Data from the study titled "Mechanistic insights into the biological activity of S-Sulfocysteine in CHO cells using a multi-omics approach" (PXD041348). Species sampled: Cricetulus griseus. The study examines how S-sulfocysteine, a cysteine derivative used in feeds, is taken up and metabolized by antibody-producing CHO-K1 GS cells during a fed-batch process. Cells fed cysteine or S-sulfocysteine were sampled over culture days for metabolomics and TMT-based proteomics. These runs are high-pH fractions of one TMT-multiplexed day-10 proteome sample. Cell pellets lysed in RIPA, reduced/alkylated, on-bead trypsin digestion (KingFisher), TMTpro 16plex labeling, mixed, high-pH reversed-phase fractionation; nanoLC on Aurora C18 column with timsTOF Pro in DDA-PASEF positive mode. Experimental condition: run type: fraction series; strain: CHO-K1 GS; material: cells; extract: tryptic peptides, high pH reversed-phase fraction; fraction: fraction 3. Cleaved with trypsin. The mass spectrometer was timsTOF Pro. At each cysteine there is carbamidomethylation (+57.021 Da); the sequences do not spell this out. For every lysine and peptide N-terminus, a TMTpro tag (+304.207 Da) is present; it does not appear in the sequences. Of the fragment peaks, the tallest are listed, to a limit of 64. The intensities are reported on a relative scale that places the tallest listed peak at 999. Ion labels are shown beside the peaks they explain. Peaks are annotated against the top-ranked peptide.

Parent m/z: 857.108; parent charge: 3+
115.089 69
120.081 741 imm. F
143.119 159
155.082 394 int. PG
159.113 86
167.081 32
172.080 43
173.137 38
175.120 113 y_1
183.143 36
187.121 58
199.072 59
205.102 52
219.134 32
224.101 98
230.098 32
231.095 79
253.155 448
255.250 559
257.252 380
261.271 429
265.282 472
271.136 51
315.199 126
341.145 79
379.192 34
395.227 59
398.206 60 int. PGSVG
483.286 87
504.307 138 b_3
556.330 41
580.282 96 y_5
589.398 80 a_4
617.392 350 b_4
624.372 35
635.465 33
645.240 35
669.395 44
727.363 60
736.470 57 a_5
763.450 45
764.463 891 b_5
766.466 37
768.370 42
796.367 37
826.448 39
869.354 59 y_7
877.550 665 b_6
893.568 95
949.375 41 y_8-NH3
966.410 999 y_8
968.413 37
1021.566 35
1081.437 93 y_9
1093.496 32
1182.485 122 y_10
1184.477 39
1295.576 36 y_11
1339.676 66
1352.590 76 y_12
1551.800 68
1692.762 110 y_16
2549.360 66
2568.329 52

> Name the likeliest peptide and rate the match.
AAGLFLPGSVGITDPCESGNFR (prob. 99%)

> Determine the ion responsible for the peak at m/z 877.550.
m/z 877.550 is due to b_6, that is, the first 6 residues (AAGLFL), charge 1+.

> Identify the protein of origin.
Interleukin enhancer-binding factor 2 (H671_1g1486, A0A061ILZ8), residues 280 to 301; the same sequence is also encoded elsewhere (other genes: 2).